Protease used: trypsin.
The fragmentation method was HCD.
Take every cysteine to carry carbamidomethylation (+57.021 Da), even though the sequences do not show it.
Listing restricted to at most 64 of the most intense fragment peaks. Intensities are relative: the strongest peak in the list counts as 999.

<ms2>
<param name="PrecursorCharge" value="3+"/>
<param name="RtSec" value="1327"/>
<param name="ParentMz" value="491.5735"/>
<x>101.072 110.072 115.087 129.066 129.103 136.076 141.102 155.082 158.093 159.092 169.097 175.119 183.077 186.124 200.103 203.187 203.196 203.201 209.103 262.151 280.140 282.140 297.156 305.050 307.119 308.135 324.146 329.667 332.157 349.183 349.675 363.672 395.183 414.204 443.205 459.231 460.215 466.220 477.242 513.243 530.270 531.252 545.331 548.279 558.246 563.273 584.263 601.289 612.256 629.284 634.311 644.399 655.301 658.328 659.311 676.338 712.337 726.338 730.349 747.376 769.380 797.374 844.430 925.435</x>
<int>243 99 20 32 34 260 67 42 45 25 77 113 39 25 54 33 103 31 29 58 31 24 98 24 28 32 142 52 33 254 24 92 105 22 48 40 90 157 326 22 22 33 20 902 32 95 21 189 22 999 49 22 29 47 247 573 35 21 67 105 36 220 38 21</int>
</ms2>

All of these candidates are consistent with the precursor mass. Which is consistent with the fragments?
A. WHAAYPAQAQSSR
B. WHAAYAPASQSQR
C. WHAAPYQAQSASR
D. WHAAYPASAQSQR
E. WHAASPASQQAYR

A fits best.

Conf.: 0.99
Interpreted peaks:
101.072 → imm(Q)
110.072 → imm(H)
136.076 → imm(Y)
141.102 → internal PA-28
158.093 → y1-17
159.092 → imm(W)
169.097 → internal PA
175.119 → y1
200.103 → internal AQ
209.103 → internal HA
262.151 → y2
280.140 → internal HAA
297.156 → internal PAQ
324.146 → b2
329.667 → y6-18^2
332.157 → y3-17
349.183 → y3
363.672 → b6^2
395.183 → b3
414.204 → y8-17^2
443.205 → internal HAAY
459.231 → y4-18
460.215 → y4-17
466.220 → b4
477.242 → y4
530.270 → y5-18
531.252 → y5-17
548.279 → y5
601.289 → a5
629.284 → b5
658.328 → y6-18
659.311 → y6-17
676.338 → y6
726.338 → b6
730.349 → y7-17
747.376 → y7
769.380 → a7
797.374 → b7
844.430 → y8
925.435 → b8